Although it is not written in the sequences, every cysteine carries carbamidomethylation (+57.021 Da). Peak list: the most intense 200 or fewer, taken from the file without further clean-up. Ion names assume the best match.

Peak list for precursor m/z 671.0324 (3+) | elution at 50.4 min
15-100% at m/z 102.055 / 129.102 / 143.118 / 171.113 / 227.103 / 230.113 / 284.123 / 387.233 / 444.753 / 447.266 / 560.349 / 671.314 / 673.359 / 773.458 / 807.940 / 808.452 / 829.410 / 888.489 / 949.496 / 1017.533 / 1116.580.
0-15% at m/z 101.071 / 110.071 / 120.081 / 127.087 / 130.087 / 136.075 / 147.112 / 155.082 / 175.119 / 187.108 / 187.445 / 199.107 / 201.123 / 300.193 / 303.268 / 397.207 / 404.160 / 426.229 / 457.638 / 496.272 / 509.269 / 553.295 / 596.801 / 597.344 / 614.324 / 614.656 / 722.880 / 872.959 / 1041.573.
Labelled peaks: 147.112 y1 +K, 447.266 y4 +GSR, 560.349 y5 +L, 773.458 y8 +GGV, 387.233 y8^2, 888.489 y9 +N(deam), 444.753 y9^2, 1017.533 y10 +E, 509.269 y10^2, 673.359 y13^2 +TQV, 722.880 y14^2 +V, 807.940 y16^2 +GL, 949.496 y19^2 +GPE, 171.113 b2 +IG, 397.207 b4 +PE, 129.102 y1-H2O, 130.087 y1-NH3, 614.324 y12-NH3^2, 143.118 a2, 127.087 int GP-CO, 155.082 int GP, 199.107 int PE-CO, 201.123 int VT, 227.103 int PE, 230.113 int TQ, 284.123 int GPE, 496.272 int PEGLV, 101.071 imm(Q), 102.055 imm(E)
Plausible peptides:
1. IGPEGLVTQVEN(deam)GGVLGSRK | 99%
Chemical formula: C86H147N25O30; Intensity explained: 71%; Cleavages seen: 11 of 19; Protein match: Pyruvate kinase PKLR (PKLR, P30613); Location: 231-250; Neutral mass: 2010.075 Da

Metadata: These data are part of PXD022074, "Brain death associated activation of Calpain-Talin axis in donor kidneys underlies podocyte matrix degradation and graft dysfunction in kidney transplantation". The material is from Homo sapiens. Sample conditions: run type: fraction series; material: kidney cortex biopsy, pooled; fraction: gel slice 12. enzyme=trypsin. Analysis was carried out on Q Exactive HF.